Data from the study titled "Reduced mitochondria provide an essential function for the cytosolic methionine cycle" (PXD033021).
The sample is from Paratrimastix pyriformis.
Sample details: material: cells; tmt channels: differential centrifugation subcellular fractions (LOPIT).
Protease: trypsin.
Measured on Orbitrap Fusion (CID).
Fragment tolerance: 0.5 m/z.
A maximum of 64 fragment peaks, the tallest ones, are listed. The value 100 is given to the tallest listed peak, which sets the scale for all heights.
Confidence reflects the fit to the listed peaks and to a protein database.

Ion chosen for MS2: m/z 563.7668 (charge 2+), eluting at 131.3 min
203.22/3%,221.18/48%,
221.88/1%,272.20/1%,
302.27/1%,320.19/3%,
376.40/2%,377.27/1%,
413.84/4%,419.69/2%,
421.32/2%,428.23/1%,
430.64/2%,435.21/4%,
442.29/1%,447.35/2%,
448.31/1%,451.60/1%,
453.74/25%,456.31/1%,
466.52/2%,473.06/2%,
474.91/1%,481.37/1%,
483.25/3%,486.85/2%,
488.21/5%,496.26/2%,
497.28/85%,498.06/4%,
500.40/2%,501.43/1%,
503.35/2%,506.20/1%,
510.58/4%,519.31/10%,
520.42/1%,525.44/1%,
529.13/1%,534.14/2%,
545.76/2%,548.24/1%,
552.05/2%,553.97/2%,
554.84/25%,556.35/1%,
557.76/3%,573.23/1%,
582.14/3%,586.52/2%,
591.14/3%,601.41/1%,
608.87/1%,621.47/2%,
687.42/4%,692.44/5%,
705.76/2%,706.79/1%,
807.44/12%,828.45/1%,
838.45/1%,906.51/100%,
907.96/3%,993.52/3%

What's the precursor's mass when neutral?
1125.519 Da [(m/z − 1.00728) × 2].

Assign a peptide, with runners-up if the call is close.
[+229.1629]-FEWDVSD (prob. 99%)

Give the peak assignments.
{"221.18": "y2", "320.19": "y3", "435.21": "y4", "692.44": "b3", "807.44": "b4", "906.51": "b5", "993.52": "b6", "203.22": "y2-H2O", "488.21": "b2-H2O", "554.84": "prec-H2O^2"}